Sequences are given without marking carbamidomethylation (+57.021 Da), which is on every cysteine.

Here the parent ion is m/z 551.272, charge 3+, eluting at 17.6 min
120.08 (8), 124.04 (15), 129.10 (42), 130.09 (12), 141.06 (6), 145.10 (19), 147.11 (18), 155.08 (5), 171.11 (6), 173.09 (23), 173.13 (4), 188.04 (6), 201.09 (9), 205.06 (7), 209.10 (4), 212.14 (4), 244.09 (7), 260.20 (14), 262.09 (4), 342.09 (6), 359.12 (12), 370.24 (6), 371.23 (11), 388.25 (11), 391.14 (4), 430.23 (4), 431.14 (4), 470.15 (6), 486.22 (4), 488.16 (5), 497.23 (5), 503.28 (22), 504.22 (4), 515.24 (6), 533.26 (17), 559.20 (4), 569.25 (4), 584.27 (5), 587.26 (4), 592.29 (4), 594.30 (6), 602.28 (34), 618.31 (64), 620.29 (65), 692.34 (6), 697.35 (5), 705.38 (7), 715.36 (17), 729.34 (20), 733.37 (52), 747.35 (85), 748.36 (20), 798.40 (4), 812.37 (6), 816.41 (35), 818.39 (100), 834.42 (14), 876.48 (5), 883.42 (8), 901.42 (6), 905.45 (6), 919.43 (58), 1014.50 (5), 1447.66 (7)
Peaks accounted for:
  147.11 y1
  260.20 y2
  388.25 y3
  503.28 y4
  618.31 y5
  747.35 y6
  818.39 y7
  919.43 y8
  533.26 b5
  620.29 b6
  733.37 b7
  834.42 b8
  129.10 y1-H2O
  130.09 y1-NH3
  370.24 y3-H2O
  371.23 y3-NH3
  729.34 y6-H2O
  901.42 y8-H2O
  1014.50 y9-H2O
  212.14 b2-H2O
  515.24 b5-H2O
  602.28 b6-H2O
  715.36 b7-H2O
  816.41 b8-H2O
  705.38 a7
  145.10 int. TA-CO
  155.08 int. TA-H2O
  173.09 int. TA
  201.09 int. AE
  244.09 int. DQ
  359.12 int. DDQ
  391.14 int. TSDS
  431.14 int. AEDD
  488.16 int. EDDQ
Plausible peptides:
- KTTSDSLTAEDDQLK - 99%
Modified residues: none
Theoretical neutral mass: 1650.7948 Da
Share of listed intensity explained: 81%
Cleavages seen: 10 of 14
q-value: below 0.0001
Protein match: Dynein light intermediate chain (SMACR_06004, A0A8S8ZEQ0)
Protein positions: 459-473
Stretches of unproven order: K1-D5

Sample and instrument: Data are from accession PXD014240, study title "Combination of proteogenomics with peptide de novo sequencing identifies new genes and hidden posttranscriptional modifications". Species sampled: Sordaria macrospora. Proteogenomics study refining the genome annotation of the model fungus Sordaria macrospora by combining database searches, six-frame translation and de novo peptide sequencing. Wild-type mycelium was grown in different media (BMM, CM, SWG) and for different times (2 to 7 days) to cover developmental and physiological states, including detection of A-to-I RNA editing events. Conditions of this sample: strain: R19027 (wild type); genotype: wild type; genome: PRJNA391581; material: mycelium; time: 7 days; medium: BMM liquid medium; method: trypsin digestion, pH 8. Proteins were subjected to digestion with trypsin.